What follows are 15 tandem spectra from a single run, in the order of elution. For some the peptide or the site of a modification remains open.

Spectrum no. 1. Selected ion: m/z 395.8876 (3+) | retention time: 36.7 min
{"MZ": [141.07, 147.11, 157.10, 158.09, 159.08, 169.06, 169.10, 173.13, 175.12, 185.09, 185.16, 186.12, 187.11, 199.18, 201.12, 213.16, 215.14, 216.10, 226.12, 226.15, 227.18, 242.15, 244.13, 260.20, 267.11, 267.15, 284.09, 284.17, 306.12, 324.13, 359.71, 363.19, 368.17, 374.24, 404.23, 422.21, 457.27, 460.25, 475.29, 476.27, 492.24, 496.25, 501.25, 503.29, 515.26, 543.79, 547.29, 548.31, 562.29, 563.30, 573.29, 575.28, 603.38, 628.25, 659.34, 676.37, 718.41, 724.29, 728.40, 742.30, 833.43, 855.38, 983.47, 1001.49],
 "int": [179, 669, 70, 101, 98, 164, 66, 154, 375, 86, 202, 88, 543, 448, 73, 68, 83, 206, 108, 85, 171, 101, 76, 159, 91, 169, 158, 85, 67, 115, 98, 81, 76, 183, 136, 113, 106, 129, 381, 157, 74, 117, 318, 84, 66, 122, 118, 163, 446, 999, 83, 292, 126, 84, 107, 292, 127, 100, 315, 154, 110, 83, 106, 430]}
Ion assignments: [(147.11, "y1"), (260.20, "y2"), (374.24, "y3"), (475.29, "y4"), (603.38, "y5"), (718.41, "y6"), (359.71, "y6^2+"), (833.43, "y7"), (543.79, "y10^2+"), (213.16, "b2"), (457.27, "y4-H2O"), (185.16, "a2")]
Peptide call: VLS[-18.0106]ADDKTNIK (confidence 0.75) / VLSAD[-18.0106]DKTNIK (confidence 0.10)
Positional isomers that this scan does not fully resolve.
Precursor neutral mass: 1184.641 Da

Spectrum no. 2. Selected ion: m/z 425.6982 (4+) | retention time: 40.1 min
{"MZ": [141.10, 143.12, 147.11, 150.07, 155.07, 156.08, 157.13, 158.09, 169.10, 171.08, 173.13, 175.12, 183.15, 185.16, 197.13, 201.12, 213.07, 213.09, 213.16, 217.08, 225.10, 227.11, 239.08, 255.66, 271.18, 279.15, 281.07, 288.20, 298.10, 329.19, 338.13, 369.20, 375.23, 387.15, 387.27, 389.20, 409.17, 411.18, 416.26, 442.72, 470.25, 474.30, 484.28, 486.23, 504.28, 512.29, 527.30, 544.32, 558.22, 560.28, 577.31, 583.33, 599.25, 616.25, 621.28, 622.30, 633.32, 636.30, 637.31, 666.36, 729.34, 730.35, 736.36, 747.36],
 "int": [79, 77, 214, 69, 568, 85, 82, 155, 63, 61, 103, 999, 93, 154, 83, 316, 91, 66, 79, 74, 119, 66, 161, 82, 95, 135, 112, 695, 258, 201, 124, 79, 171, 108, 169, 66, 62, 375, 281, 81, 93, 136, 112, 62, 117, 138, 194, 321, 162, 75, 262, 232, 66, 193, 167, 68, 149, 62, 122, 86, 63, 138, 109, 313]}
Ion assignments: [(175.12, "y1"), (288.20, "y2"), (375.23, "y3"), (504.28, "y4"), (633.32, "y5"), (747.36, "y6"), (442.72, "y7^2+"), (486.23, "y8^2+"), (298.10, "b2"), (411.18, "b3"), (558.22, "b4"), (158.09, "y1-NH3"), (271.18, "y2-NH3"), (730.35, "y6-NH3"), (636.30, "y11-NH3^2+")]
Peptide call: C[+57.0215]HLM[+15.9949]VASHNEESIR via the M+1 peak (confidence 0.99)
Chemical formula: C68H111N23O24S2 | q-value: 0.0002 | Precursor neutral mass: 1698.764 Da (M+1 peak) | Stretches of unproven order: C1-H2, V5-A6

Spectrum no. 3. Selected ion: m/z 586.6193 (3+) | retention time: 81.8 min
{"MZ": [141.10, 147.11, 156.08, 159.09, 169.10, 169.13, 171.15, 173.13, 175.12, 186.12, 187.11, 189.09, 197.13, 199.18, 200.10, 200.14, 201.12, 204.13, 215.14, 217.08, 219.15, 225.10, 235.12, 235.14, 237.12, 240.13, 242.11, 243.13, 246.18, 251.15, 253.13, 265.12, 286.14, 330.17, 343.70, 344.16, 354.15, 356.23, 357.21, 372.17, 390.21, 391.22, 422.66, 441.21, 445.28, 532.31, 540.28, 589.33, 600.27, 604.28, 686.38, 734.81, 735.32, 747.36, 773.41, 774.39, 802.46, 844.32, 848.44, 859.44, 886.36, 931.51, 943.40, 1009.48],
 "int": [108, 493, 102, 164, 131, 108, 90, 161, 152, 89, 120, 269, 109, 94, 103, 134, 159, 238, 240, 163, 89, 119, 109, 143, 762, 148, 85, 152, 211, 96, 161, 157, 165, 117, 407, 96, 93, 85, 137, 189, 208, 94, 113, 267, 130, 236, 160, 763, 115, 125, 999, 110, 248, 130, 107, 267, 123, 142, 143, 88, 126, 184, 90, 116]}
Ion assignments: [(147.11, "y1"), (246.18, "y2"), (445.28, "y4"), (532.31, "y5"), (589.33, "y6"), (686.38, "y7"), (343.70, "y7^2+"), (773.41, "y8"), (265.12, "b2"), (886.36, "b7"), (356.23, "y3-H2O"), (357.21, "y3-NH3"), (237.12, "a2"), (169.10, "internal-VS-H2O"), (187.11, "internal-VS"), (200.10, "internal-AQ"), (225.10, "internal-SH"), (242.11, "internal-SPG"), (251.15, "internal-HI"), (344.16, "internal-GSAQ"), (372.17, "internal-FSH"), (441.21, "internal-PGSAQ"), (540.28, "internal-PGSAQV")]
Peptide call: TYFSHIDVSPGSAQVK and a sodium ion in place of a proton (+21.982 Da), position not fixed by the fragments (confidence 0.90)
Precursor neutral mass: 1756.836 Da

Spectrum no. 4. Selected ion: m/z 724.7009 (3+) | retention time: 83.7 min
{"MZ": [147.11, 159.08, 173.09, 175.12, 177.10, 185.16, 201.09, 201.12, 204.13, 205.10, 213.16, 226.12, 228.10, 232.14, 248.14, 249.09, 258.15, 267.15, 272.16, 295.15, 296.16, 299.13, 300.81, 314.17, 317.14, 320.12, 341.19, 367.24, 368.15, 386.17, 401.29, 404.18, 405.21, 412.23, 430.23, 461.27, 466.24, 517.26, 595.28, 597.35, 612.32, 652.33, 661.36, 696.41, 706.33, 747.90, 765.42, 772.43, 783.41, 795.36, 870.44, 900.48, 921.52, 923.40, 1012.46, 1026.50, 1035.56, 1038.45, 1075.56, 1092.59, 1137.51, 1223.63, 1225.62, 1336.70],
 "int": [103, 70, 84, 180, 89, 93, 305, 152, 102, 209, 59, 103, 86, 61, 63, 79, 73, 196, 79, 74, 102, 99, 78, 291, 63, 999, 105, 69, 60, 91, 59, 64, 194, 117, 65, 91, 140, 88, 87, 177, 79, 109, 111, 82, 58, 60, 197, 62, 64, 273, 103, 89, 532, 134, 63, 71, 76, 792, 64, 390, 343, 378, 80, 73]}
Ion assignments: [(147.11, "y1"), (204.13, "y2"), (341.19, "y3"), (412.23, "y4"), (597.35, "y5"), (696.41, "y6"), (921.52, "y8"), (461.27, "y8^2+"), (1035.56, "y9"), (1092.59, "y10"), (1223.63, "y11"), (612.32, "y11^2+"), (1336.70, "y12"), (747.90, "y14^2+"), (783.41, "y15^2+"), (870.44, "y17^2+"), (205.10, "b2"), (320.12, "b3"), (1137.51, "b12"), (1075.56, "y10-NH3"), (177.10, "a2"), (159.08, "internal-SA"), (201.12, "internal-LS"), (226.12, "internal-PQ"), (272.16, "internal-SAI"), (317.14, "internal-SASA")]
Peptide call: FGDLSSASAIMGNPQVK[+57.0215]AHGK (confidence 0.90)
Chemical formula: C93H150N28O30S | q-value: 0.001 | Precursor neutral mass: 2171.081 Da | Stretches of unproven order: F1-G2, S8-A9, P14-Q15

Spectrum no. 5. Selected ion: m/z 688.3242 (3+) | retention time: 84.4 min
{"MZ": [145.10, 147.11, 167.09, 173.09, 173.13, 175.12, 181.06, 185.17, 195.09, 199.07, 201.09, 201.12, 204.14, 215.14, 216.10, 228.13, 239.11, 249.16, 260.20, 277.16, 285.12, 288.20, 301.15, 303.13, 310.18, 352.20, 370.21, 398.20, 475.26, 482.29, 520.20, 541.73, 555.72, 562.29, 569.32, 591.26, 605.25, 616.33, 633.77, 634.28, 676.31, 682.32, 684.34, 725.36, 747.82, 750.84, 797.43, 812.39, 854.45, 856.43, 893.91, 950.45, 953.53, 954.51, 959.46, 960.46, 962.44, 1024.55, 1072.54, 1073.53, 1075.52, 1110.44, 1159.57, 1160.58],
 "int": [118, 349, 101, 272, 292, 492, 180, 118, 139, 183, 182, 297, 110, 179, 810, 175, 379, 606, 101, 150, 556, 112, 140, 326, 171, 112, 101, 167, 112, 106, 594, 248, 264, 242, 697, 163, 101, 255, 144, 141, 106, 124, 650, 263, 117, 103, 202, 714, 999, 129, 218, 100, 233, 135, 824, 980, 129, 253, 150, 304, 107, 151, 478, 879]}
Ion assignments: [(175.12, "y1"), (288.20, "y2"), (482.29, "y4"), (569.32, "y5"), (684.34, "y6"), (797.43, "y7"), (854.45, "y8"), (953.53, "y9"), (1024.55, "y10"), (750.84, "y14^2+"), (893.91, "y17^2+"), (950.45, "y18^2+"), (277.16, "b2"), (1110.44, "b10"), (249.16, "a2"), (682.32, "precursor-H2O^3+"), (228.13, "internal-AVG")]
Peptide call: YLGTQPEPDAVGLDSGHIR with a calcium ion in place of two protons (+37.947 Da) (unlocalised) (confidence 0.90)
Precursor neutral mass: 2061.951 Da

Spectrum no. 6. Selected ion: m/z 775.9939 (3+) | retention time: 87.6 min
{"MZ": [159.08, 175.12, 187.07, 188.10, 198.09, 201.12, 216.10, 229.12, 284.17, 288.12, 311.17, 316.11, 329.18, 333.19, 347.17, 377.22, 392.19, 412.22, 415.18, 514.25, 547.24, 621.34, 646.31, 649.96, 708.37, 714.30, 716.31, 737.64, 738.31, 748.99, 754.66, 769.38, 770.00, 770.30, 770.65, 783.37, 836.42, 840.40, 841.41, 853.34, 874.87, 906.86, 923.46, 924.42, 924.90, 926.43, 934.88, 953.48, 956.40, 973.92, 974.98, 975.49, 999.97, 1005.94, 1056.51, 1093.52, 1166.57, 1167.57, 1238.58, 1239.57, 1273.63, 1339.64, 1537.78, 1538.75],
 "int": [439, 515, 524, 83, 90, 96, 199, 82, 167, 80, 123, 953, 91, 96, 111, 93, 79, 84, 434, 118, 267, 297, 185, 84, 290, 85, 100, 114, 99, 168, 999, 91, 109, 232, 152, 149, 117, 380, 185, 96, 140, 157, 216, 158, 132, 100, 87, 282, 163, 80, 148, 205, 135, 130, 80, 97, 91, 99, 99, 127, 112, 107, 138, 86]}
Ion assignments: [(175.12, "y1"), (621.34, "y5"), (311.17, "y5^2+"), (708.37, "y6"), (923.46, "y8"), (770.30, "y14^2+"), (906.86, "y16^2+"), (956.40, "y17^2+"), (1005.94, "y18^2+"), (187.07, "b2"), (316.11, "b3"), (415.18, "b4"), (514.25, "b5"), (874.87, "y16-CH4SO^2+"), (159.08, "a2"), (288.12, "a3"), (754.66, "precursor-CH4SO^3+"), (770.00, "precursor-H2O^3+"), (188.10, "internal-SQ-CO"), (198.09, "internal-SQ-H2O"), (201.12, "internal-EV-CO"), (216.10, "internal-SQ"), (229.12, "internal-EV")]
Peptide call: DAEVVLC[+57.0215]GGTESM[+15.9949]SQSPYSVR, carrying a calcium ion in place of two protons (+37.947 Da) at an undetermined site (confidence 0.90)
Precursor neutral mass: 2324.960 Da

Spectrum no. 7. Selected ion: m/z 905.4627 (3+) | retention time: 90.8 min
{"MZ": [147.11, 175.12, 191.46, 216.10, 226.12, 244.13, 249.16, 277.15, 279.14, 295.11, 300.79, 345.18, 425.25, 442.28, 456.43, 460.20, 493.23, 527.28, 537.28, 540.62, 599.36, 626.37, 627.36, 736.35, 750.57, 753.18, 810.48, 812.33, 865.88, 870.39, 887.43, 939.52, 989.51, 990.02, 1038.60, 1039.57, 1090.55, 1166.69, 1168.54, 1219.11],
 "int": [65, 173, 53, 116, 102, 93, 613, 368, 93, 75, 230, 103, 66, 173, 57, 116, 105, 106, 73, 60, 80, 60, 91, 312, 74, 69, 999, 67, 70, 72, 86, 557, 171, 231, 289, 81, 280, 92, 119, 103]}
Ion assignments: [(175.12, "y1"), (442.28, "y4"), (810.48, "y8"), (939.52, "y9"), (1038.60, "y10"), (1166.69, "y11"), (989.51, "y18^2+"), (1219.11, "y22^2+"), (277.15, "b2"), (493.23, "b4"), (736.35, "b6"), (425.25, "y4-NH3"), (249.16, "a2"), (226.12, "internal-APG"), (244.13, "internal-DK"), (460.20, "internal-TDKD"), (990.02, "y18^2+ 13C")]
Peptide call: YLTDKDPNLNEEDKVEPSLAPGIR via the M+1 peak (confidence 0.90)
Chemical formula: C118H189N31O42 | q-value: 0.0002 | Precursor neutral mass: 2713.366 Da (M+1 peak) | Stretches of unproven order: Y1-L2, T3-D4, K5-D6, P7-D13, P17-A20, P21-I23

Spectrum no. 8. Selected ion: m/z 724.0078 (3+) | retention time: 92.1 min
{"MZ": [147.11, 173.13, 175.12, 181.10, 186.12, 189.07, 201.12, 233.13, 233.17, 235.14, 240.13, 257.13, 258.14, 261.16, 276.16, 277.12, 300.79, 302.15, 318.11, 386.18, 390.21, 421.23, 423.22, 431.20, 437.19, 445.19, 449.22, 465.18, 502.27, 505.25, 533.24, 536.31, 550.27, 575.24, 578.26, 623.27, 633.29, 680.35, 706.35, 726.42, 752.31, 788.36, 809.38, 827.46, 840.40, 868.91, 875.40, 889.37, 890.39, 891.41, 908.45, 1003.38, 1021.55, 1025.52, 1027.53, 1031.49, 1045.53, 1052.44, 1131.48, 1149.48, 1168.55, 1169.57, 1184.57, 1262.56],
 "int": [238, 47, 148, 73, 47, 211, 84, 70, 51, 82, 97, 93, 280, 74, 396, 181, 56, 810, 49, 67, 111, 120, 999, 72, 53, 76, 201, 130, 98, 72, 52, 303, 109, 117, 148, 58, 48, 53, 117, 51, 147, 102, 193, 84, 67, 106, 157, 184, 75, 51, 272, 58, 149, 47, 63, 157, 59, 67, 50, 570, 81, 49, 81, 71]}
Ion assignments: [(147.11, "y1"), (276.16, "y2"), (623.27, "y4"), (752.31, "y5"), (889.37, "y6"), (445.19, "y6^2+"), (1052.44, "y7"), (1149.48, "y8"), (575.24, "y8^2+"), (1262.56, "y9"), (680.35, "b5"), (809.38, "b6"), (908.45, "b7"), (1021.55, "b8"), (258.14, "y2-H2O"), (1131.48, "y8-H2O"), (891.41, "b7-NH3"), (502.27, "b8-H2O^2+")]
Peptide call: KFFQEEVIPYHEEW[+31.9898]EK (confidence 0.90)
Chemical formula: C102H140N22O31 | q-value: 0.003 | Precursor neutral mass: 2169.002 Da | Stretches of unproven order: K1-E5, E13-W14

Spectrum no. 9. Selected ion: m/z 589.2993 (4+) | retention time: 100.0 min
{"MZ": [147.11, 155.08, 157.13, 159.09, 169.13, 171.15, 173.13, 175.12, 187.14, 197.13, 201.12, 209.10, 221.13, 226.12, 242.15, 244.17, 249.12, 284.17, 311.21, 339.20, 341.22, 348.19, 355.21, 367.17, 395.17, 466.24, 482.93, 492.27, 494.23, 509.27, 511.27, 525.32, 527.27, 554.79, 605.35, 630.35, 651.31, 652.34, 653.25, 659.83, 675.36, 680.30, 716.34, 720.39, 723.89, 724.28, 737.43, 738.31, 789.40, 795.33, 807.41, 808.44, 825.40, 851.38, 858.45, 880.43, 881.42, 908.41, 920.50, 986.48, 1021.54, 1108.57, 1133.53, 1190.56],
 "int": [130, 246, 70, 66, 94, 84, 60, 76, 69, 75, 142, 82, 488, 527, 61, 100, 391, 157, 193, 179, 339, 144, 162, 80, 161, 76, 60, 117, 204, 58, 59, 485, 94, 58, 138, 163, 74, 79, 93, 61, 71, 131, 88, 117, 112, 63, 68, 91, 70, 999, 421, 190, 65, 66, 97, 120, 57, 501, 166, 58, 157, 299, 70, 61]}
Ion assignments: [(147.11, "y1"), (284.17, "y2"), (355.21, "y3"), (492.27, "y4"), (605.35, "y5"), (807.41, "y7"), (920.50, "y8"), (1021.54, "y9"), (1108.57, "y10"), (554.79, "y10^2+"), (675.36, "y13^2+"), (723.89, "y14^2+"), (482.93, "y14^3+"), (395.17, "b4"), (494.23, "b5"), (680.30, "b6"), (795.33, "b7"), (908.41, "b8"), (1133.53, "b11"), (789.40, "y7-H2O"), (367.17, "a4"), (466.24, "a5"), (155.08, "internal-PG"), (173.13, "internal-LS-CO"), (201.12, "internal-LS"), (209.10, "internal-HA"), (226.12, "internal-PGA"), (242.15, "internal-GAL"), (339.20, "internal-LPGA")]
Peptide call: AADHVE[+57.0215]DLPGALSTLSDLHAHK (confidence 0.70)
Precursor neutral mass: 2353.168 Da

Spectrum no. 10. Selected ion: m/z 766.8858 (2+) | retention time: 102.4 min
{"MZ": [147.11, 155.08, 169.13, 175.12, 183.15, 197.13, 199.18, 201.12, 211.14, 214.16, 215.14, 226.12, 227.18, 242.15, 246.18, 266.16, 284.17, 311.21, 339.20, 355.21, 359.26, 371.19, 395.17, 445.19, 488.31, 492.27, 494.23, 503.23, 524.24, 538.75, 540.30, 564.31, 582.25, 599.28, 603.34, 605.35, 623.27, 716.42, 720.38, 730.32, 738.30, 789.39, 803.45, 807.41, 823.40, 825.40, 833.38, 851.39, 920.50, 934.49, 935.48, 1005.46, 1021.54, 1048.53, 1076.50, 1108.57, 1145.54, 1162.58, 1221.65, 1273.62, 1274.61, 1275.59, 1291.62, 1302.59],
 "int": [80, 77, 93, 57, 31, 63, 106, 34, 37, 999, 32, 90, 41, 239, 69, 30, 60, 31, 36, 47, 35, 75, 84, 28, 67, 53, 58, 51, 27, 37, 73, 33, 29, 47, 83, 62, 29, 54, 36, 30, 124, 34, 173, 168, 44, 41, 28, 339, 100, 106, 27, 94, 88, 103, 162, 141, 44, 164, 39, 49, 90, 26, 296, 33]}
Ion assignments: [(147.11, "y1"), (246.18, "y2"), (359.26, "y3"), (488.31, "y4"), (603.34, "y5"), (716.42, "y6"), (803.45, "y7"), (934.49, "y8"), (1048.53, "y9"), (1162.58, "y10"), (1291.62, "y11"), (242.15, "b2"), (371.19, "b3"), (599.28, "b5"), (730.32, "b6"), (1145.54, "y10-NH3"), (1273.62, "y11-H2O"), (1274.61, "y11-NH3"), (582.25, "b5-NH3"), (214.16, "a2"), (201.12, "internal-SL"), (445.19, "internal-SLDE")]
Peptide call: [+57.0215]-ALENNMSLDEIVK (confidence 0.65)
Precursor neutral mass: 1531.757 Da

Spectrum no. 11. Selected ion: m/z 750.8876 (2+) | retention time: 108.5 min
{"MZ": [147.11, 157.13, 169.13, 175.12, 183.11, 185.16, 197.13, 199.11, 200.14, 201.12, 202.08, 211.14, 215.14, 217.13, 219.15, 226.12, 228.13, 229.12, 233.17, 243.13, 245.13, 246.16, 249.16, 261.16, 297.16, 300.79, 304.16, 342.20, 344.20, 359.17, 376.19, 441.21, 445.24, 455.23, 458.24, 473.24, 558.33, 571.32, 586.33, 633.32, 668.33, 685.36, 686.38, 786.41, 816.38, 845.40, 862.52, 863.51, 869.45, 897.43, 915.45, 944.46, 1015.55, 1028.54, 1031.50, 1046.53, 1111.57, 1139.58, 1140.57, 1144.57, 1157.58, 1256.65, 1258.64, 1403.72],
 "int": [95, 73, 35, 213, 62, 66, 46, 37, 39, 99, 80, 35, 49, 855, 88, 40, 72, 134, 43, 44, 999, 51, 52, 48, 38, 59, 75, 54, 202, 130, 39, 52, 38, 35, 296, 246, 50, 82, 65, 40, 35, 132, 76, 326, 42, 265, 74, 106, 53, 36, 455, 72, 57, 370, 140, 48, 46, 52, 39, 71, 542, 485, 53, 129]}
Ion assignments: [(175.12, "y1"), (458.24, "y4"), (571.32, "y5"), (685.36, "y6"), (786.41, "y7"), (915.45, "y8"), (1028.54, "y9"), (1157.58, "y10"), (1256.65, "y11"), (1403.72, "y12"), (245.13, "b2"), (344.20, "b3"), (473.24, "b4"), (586.33, "b5"), (441.21, "y4-NH3"), (668.33, "y6-NH3"), (1139.58, "y10-H2O"), (455.23, "b4-H2O"), (217.13, "a2"), (445.24, "a4"), (558.33, "a5"), (200.14, "internal-NL-CO"), (201.12, "internal-VE-CO"), (211.14, "internal-LP"), (215.14, "internal-EL-CO"), (228.13, "internal-NL"), (229.12, "internal-VE"), (243.13, "internal-EL"), (342.20, "internal-VEL"), (376.19, "internal-FVE")]
Peptide call: PFVELETNLPAS[+27.9949]R (confidence 0.85)
Chemical formula: C67H105N17O22 | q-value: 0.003 | Precursor neutral mass: 1499.761 Da | Stretches of unproven order: P10-S12

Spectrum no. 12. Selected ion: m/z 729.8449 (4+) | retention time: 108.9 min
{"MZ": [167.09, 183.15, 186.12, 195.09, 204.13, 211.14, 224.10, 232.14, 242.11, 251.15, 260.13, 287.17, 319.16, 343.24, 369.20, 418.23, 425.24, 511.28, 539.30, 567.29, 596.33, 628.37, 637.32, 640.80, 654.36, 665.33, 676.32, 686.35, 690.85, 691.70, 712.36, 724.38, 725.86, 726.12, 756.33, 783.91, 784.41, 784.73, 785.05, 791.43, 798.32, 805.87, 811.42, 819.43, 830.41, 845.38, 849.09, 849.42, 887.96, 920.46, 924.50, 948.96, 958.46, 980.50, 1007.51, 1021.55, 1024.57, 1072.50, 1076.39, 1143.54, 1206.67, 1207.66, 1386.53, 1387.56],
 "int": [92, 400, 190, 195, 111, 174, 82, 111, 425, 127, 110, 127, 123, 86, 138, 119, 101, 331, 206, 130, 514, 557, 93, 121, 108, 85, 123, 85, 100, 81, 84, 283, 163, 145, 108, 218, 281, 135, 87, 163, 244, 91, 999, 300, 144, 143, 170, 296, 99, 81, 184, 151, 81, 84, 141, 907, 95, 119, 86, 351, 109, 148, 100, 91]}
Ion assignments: [(204.13, "y2"), (319.16, "y3"), (418.23, "y4"), (628.37, "y6"), (791.43, "y7"), (920.46, "y8"), (1007.51, "y9"), (596.33, "y11^2+"), (798.32, "b7"), (1076.39, "b9"), (1386.53, "b11"), (186.12, "y2-H2O"), (1143.54, "y20-H2O^2+"), (425.24, "internal-PLVD")]
Peptide call: GTH[+57.0215]MENAYDFYKPNLASEYPLVDGK (confidence 0.30)
Precursor neutral mass: 2915.350 Da

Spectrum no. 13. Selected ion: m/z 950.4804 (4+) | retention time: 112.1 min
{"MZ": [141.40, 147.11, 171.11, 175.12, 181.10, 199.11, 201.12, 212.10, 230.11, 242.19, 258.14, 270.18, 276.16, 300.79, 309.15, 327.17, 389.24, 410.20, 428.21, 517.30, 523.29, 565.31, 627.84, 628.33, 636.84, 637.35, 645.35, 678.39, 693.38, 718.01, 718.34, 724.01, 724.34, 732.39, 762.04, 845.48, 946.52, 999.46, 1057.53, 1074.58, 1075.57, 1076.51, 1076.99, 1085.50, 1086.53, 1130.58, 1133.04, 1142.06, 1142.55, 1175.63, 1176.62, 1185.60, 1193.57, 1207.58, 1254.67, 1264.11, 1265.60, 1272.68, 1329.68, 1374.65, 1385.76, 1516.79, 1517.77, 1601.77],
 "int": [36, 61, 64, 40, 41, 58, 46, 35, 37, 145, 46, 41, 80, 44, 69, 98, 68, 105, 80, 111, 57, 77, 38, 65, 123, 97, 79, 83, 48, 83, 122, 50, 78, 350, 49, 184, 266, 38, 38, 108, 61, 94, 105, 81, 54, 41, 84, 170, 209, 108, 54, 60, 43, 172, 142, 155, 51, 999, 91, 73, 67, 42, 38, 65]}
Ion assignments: [(147.11, "y1"), (276.16, "y2"), (389.24, "y3"), (517.30, "y5"), (645.35, "y6"), (732.39, "y7"), (845.48, "y8"), (946.52, "y9"), (1074.58, "y10"), (1175.63, "y11"), (1272.68, "y12"), (636.84, "y12^2+"), (1385.76, "y13"), (693.38, "y13^2+"), (1516.79, "y14"), (270.18, "b2"), (565.31, "b5"), (678.39, "b6"), (1130.58, "b10"), (1374.65, "b12"), (1601.77, "b15"), (999.46, "b19^2+"), (1085.50, "b21^2+"), (724.01, "b21^3+"), (1142.06, "b22^2+"), (1207.58, "b23^2+"), (1264.11, "b24^2+"), (258.14, "y2-H2O"), (628.33, "y6-NH3"), (1254.67, "y12-H2O"), (627.84, "y12-H2O^2+"), (1076.51, "b21-H2O^2+"), (1133.04, "b22-H2O^2+"), (242.19, "a2"), (171.11, "internal-PT-CO"), (181.10, "internal-PT-H2O"), (199.11, "internal-PT"), (201.12, "internal-IS"), (212.10, "internal-TQ-H2O"), (230.11, "internal-TQ"), (309.15, "internal-PTQ-H2O"), (327.17, "internal-PTQ"), (428.21, "internal-PTQT"), (724.34, "b21^3+ 13C")]
Peptide call: [+57.0215]-VISHAISEHVEDAGVHSGDATLMLPTQTISQGAIEK (confidence 0.50) / VISH[+57.0215]AISEHVEDAGVHSGDATLMLPTQTISQGAIEK (confidence 0.20)
Positional isomers that this scan does not fully resolve.
Precursor neutral mass: 3797.892 Da

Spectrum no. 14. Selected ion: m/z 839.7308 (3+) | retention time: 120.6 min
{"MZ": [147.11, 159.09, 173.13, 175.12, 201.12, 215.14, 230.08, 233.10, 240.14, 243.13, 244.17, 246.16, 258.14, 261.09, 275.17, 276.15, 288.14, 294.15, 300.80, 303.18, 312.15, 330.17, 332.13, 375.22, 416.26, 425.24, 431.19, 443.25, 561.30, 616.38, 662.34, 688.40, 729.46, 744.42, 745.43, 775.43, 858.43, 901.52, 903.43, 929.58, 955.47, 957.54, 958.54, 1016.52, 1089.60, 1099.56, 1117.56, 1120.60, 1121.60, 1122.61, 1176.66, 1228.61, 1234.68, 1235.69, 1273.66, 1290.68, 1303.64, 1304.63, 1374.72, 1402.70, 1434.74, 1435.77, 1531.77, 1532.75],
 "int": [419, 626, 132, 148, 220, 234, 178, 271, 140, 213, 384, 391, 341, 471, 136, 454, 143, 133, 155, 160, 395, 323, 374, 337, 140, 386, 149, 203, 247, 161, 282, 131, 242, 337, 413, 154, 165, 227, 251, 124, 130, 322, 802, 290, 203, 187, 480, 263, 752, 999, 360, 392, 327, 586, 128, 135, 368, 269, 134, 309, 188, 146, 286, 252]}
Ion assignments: [(175.12, "y1"), (246.16, "y2"), (1228.61, "y11"), (955.47, "y18^2+"), (261.09, "b2"), (332.13, "b3"), (233.10, "a2")]
Peptide call: MEAAGFTISGADHPIC[+57.0215]PVMLGDAR via the M+1 peak (confidence 0.90)
Chemical formula: C107H170N30O34S3 | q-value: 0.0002 | Precursor neutral mass: 2516.171 Da (M+1 peak) | Stretches of unproven order: M1-E2, A4-F6, T7-H13, P14-D22

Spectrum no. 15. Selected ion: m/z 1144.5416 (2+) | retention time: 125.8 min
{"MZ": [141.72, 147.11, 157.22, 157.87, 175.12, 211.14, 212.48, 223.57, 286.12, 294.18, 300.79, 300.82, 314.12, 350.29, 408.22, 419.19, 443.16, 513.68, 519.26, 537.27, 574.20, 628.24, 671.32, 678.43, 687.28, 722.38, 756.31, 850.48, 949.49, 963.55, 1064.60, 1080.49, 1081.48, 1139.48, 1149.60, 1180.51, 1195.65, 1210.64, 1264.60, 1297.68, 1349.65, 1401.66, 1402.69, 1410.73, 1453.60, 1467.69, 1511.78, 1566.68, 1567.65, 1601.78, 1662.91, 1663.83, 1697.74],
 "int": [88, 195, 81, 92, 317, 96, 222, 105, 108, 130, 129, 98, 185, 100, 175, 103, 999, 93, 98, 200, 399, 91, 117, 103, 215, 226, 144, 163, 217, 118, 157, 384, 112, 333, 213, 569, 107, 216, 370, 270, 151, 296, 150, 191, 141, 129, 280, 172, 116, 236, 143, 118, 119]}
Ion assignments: [(147.11, "y1"), (294.18, "y2"), (408.22, "y3"), (537.27, "y4"), (722.38, "y6"), (949.49, "y8"), (1149.60, "y10"), (1264.60, "y11"), (1401.66, "y12"), (1601.78, "y14"), (314.12, "b3"), (443.16, "b4"), (574.20, "b5"), (687.28, "b6"), (1139.48, "b10"), (1453.60, "b13"), (1566.68, "b14"), (519.26, "y4-H2O"), (756.31, "b7-H2O"), (286.12, "a3")]
Peptide call: C[+39.9949]GIEMLSLHDAENLGKENFK (confidence 0.70)
Precursor neutral mass: 2287.069 Da

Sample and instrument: Taxonomy: Rattus norvegicus. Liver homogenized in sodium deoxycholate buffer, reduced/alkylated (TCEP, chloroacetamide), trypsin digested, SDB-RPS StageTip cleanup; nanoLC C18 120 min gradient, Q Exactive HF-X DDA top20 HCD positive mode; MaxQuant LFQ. Recorded for this sample: strain: Sprague-Dawley; material: liver; treatment: disulfiram; dose: 100 mg/kg body weight; medium: standard diet; time: 12 weeks. The sample was digested using trypsin. These are HCD spectra.